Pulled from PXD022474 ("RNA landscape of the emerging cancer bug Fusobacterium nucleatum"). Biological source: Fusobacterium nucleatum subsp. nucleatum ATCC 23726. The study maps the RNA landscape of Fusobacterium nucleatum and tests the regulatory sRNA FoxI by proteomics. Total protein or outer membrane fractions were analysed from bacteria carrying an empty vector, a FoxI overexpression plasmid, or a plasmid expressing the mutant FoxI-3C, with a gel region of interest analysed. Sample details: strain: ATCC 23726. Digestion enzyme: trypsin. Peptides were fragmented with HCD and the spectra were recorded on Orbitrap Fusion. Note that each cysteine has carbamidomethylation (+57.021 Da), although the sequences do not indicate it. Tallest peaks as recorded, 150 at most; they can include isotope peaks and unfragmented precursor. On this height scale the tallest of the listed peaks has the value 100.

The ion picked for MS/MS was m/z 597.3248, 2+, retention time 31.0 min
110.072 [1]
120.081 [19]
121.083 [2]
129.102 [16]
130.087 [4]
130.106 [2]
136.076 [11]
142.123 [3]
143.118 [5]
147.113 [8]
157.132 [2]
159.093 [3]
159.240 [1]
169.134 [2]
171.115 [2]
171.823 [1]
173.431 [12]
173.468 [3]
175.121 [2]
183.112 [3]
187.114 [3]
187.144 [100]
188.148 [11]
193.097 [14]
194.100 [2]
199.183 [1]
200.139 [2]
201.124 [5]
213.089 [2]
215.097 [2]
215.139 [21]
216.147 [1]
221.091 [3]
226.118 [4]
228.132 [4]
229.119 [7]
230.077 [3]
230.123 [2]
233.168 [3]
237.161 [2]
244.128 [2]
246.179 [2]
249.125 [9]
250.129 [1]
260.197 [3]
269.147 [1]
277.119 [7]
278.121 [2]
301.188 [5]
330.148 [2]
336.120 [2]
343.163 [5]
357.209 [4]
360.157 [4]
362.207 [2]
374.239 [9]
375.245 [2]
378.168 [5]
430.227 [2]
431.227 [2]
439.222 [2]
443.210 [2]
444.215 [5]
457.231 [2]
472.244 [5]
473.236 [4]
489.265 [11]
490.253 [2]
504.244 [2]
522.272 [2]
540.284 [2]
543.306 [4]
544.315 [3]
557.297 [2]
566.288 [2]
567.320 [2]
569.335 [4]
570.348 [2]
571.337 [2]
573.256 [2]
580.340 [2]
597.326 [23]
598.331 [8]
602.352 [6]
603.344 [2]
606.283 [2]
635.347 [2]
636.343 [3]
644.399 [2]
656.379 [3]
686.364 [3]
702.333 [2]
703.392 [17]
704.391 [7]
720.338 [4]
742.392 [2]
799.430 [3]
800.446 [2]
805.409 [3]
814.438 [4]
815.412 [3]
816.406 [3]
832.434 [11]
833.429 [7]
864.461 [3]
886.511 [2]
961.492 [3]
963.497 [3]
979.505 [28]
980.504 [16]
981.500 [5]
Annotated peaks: 120.081 (immonium F) | 121.083 (immonium F 13C) | 129.102 (y1-H2O) | 130.087 (y1-NH3) | 130.106 (y1-H2O 13C) | 147.113 (y1) | 187.144 (a2) | 188.148 (a2 13C) | 200.139 (internal NI-CO) | 201.124 (internal ID-CO) | 215.139 (b2) | 228.132 (internal NI) | 229.119 (internal ID) | 230.077 (internal DN) | 230.123 (internal ID 13C) | 249.125 (internal FE-CO) | 250.129 (internal FE-CO 13C) | 260.197 (y2) | 277.119 (internal FE) | 278.121 (internal FE 13C) | 343.163 (internal IDN) | 357.209 (y3-NH3) | 360.157 (internal FET-H2O) | 362.207 (b3) | 374.239 (y3) | 375.245 (y3 13C) | 378.168 (internal FET) | 472.244 (y4-NH3) | 473.236 (b4-H2O) | 489.265 (y4) | 490.253 (y8(2+)) | 597.326 (precursor(2+)) | 602.352 (y5) | 686.364 (y6-NH3) | 703.392 (y6) | 704.391 (y6 13C) | 814.438 (y7-H2O) | 815.412 (y7-NH3) | 832.434 (y7) | 961.492 (y8-H2O) | 979.505 (y8) | 980.504 (y8 13C) | 981.500 (y8 13C2)
Plausible peptides:
* TIFETIDNIK [99%]
Elemental formula: C54H88N12O18
Monoisotopic mass: 1192.6340 Da
Bond coverage: 8 of 9
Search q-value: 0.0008
Protein match: Diguanylate phosphodiesterase (HMPREF0397_1836, D5RF50)
Location: 75-84